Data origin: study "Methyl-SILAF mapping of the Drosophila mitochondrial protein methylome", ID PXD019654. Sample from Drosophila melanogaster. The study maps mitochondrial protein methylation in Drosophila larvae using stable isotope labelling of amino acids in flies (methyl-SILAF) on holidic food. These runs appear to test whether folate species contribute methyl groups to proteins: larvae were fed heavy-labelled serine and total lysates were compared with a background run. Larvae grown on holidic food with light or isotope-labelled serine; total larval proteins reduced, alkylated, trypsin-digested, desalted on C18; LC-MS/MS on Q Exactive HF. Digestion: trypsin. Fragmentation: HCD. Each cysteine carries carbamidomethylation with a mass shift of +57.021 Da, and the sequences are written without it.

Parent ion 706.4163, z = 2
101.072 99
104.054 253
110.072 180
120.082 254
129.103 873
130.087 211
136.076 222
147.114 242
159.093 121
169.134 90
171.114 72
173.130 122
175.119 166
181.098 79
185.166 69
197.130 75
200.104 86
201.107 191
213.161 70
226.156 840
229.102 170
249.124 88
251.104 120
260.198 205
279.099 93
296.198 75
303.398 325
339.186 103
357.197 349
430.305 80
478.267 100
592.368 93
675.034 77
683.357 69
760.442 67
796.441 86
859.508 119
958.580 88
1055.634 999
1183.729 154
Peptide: MPKPVVQAMGILK 99%
Monoisotopic mass: 1410.8091 Da | Precursor error: +6.3 ppm | Share of listed intensity explained: 71% | Bonds covered: 8 of 12 | Protein match: fumarate hydratase (Fum1, Q8SXM1) | Residues: 72-84 | Taxon: Drosophila melanogaster | Observed mass: 1410.818 Da | Residues whose order the peaks leave open: M1-P2, Q7-M9, G10-I11
Fragment ions:
y10	1055.634
y1-H2O	129.103
int PK	226.156
b3	357.197
Imm-M	104.054
y1	147.114
y1-NH3	130.087
y2	260.198
a2	201.107
b2	229.102
y11	1183.729
y8	859.508
b3-H2O	339.186
Imm-Q	101.072
y11²⁺	592.368
int PV-CO	169.134
y9	958.580
int QA	200.104
y4	430.305
int PVV	296.198
int PV	197.130
int GI	171.114
y7	760.442